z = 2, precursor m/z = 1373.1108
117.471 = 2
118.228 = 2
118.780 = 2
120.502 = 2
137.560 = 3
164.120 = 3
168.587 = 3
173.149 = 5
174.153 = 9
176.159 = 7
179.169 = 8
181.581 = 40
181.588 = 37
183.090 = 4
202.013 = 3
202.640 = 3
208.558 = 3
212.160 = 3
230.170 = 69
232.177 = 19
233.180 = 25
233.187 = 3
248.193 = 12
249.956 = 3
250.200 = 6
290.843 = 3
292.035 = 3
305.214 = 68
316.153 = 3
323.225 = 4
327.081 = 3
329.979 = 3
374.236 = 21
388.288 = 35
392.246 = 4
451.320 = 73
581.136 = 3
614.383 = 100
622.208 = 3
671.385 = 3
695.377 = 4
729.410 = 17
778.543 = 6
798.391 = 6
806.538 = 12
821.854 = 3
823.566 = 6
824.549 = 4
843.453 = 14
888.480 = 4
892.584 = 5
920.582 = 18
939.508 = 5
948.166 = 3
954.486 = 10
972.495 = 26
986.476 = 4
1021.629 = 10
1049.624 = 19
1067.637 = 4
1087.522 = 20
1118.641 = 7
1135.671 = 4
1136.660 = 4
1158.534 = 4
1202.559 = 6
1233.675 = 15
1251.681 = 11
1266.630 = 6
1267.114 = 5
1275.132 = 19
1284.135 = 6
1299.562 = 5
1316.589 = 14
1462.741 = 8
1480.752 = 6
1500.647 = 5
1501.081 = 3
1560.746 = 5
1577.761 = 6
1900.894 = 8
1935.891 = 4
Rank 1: [TMTpro]-S[Phospho]K[TMTpro]NES[Phospho]DNDDENDYK[TMTpro]
Estimated confidence: 0.99
Modifications: a TMTpro tag on the N-terminus, phosphorylation on S1, a TMTpro tag on K2, phosphorylation on S5 and a TMTpro tag on K14; Formula: C89[13C]21H174N22[15N]6O48P2; Matched intensity: 42%; Bond coverage: 8 of 13; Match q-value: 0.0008; Stretches of unproven order: S1-D6
Matched peaks: 305.21 is whole tag; 451.32 is y1+; 614.38 is y2+; 729.41 is y3+; 806.54 is b2-H3PO4+; 843.45 is y4+; 920.58 is b3-H3PO4+; 954.49 is y5-H2O+; 972.50 is y5+; 1049.62 is b4-H3PO4+; 1087.52 is y6+; 1202.56 is y7+; 1299.56 is y8-NH3+; 1316.59 is y8+; 1500.65 is y10-H3PO4+

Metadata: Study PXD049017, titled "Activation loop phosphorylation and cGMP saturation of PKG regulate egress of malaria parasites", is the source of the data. Organism: Plasmodium falciparum 3D7. Recorded for this sample: strain: 3D7; material: schizonts; treatment: compound 2 for 2 h then washout for 15 min; extract: phosphopeptides (SMOAC TiO2 and Fe-NTA), high pH reversed-phase fraction; tmt mix: PKG-GFP control, pkg T695A and pkg T695E lines (rapamycin treated), 3 biological x 2 technical replicates; fraction: 4. The protein sample was treated with trypsin for digestion. Instrument: Orbitrap Eclipse (fragmentation by HCD).